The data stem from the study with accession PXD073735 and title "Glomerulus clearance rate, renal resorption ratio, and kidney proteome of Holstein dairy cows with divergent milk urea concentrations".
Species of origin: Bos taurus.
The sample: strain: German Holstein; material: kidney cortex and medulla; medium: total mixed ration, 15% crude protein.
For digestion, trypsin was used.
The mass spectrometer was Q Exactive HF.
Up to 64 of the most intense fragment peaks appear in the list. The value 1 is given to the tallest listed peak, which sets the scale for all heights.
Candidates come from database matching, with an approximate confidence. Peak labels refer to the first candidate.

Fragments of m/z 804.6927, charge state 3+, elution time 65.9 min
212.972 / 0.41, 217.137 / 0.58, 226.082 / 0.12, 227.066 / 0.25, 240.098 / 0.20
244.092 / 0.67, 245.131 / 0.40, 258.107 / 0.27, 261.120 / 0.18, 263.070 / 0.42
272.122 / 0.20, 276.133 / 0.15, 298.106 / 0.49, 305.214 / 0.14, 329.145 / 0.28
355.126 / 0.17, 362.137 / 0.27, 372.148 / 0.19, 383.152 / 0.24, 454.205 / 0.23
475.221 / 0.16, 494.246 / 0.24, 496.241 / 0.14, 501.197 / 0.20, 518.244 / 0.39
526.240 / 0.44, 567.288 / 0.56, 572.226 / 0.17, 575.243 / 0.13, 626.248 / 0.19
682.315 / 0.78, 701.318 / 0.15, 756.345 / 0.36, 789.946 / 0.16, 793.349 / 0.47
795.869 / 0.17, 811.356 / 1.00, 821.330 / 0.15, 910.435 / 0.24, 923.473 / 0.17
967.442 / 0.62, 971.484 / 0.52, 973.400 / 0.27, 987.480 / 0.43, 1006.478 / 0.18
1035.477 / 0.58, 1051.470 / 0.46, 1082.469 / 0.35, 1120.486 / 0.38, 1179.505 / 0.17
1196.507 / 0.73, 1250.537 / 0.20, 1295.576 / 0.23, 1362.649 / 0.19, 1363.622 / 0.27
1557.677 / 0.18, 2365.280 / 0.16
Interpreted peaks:
| m/z | ion |
|---|---|
| 298.106 | y2 +C[+47.9847]K |
| 454.205 | y3 +R |
| 567.288 | y4 +L |
| 682.315 | y5 +D |
| 811.356 | y6 +E |
| 910.435 | y7 +V |
| 967.442 | y8 +G |
| 1082.469 | y9 +D |
| 1196.507 | y10 +N |
| 1295.576 | y11 +V |
| 244.092 | b2 +DQ |
| 372.148 | b3 +Q |
| 501.197 | b4 +E |
| 572.226 | b5 +A |
| 756.345 | b7 +AL |
| 793.349 | y6-H2O |
| 475.221 | y8-H2O^2 |
| 1179.505 | y10-NH3 |
| 226.082 | b2-H2O |
| 227.066 | b2-NH3 |
| 355.126 | b3-NH3 |
| 626.248 | b6-NH3 |
| 240.098 | int. QE-H2O |
| 258.107 | int. QE |
| 263.070 | int. DM[+15.9949] |
| 272.122 | int. EAA |
| 329.145 | int. QEA |
| 362.137 | int. VDM[+15.9949] |
Interpretation: DQQEAALVDM[+15.9949]VNDGVEDLRC[+47.9847]K - 85%
Modifications: oxidation on M10 and trioxidation on C20 | Mass error: -0.7 ppm | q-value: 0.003 | Precursor neutral mass: 2411.056 Da